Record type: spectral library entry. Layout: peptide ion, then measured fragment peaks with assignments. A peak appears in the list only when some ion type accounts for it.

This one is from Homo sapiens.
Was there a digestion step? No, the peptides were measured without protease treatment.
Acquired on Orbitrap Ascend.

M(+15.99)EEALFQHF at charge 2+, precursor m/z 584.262
110.071;0.47 "Imm-H"
120.081;1.00 "Imm-F"
166.087;0.24 "y(1)"
213.087;0.21 "b(2)-64"
249.090;0.20 "a(2)"
259.076;0.26 "b(2)-18"
277.086;0.41 "b(2)"
303.146;0.80 "y(2)"
406.129;0.43 "b(3)"
413.196;0.21 "y(3)-18"
414.178;0.14 "y(3)-17"
431.203;0.14 "y(3)"
575.743;0.54 "p-17^2"
578.275;0.70 "y(4)"
590.248;0.12 "b(5)"
691.360;0.29 "y(5)"
762.397;0.57 "y(6)"
873.426;0.17 "y(7)-18"
891.435;0.44 "y(7)"
1020.475;0.16 "y(8)"
How sure: firm, 99%

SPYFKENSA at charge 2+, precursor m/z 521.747
120.081;0.04 "Imm-F"
136.076;0.46 "Imm-Y"
157.097;0.50 "a(2)"
159.077;0.03 "y(2)-18"
177.087;0.15 "y(2)"
185.092;0.21 "b(2)"
233.129;0.14 "internal PY-28"
261.124;0.06 "internal PY"
276.171;0.05 "internal FK"
330.145;0.05 "b(3)-18"
348.156;0.14 "b(3)"
405.214;0.05 "internal FKE"
429.703;0.06 "y(7)^2"
495.223;0.06 "b(4)"
513.235;0.07 "p-17^2"
531.243;0.03 "y(5)-17"
548.268;0.31 "y(5)"
568.277;0.06 "internal YFKE"
677.325;0.03 "y(6)-18"
678.311;0.07 "y(6)-17"
695.337;0.67 "y(6)"
734.353;0.03 "b(6)-18"
840.390;0.06 "y(7)-18"
841.378;0.17 "y(7)-17"
858.400;0.89 "y(7)"
866.409;0.09 "b(7)"
937.437;0.06 "y(8)-18"
938.429;0.18 "y(8)-17"
953.438;0.05 "b(8)"
955.452;1.00 "y(8)"
How sure: firm, 99%

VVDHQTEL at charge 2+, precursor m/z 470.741
110.071;0.12 "Imm-H"
132.102;0.33 "y(1)"
171.149;0.81 "a(2)"
199.144;0.17 "b(2)"
243.134;0.39 "y(2)-18"
331.667;0.07 "b(6)-18^2"
381.153;0.34 "internal DHQ"
396.188;0.07 "b(7)-18^2"
423.234;0.10 "a(4)"
451.231;0.21 "b(4)"
480.220;0.18 "internal VDHQ"
482.201;0.17 "internal DHQT"
496.213;0.07 "internal HQTE"
579.289;0.38 "b(5)"
627.306;0.06 "y(5)"
662.327;0.48 "b(6)-18"
680.338;0.55 "b(6)"
724.324;0.13 "y(6)-18"
725.314;0.07 "y(6)-17"
742.338;0.41 "y(6)"
781.381;0.09 "a(7)"
791.367;0.53 "b(7)-18"
809.380;1.00 "b(7)"
841.406;0.33 "y(7)"
How sure: firm, 99%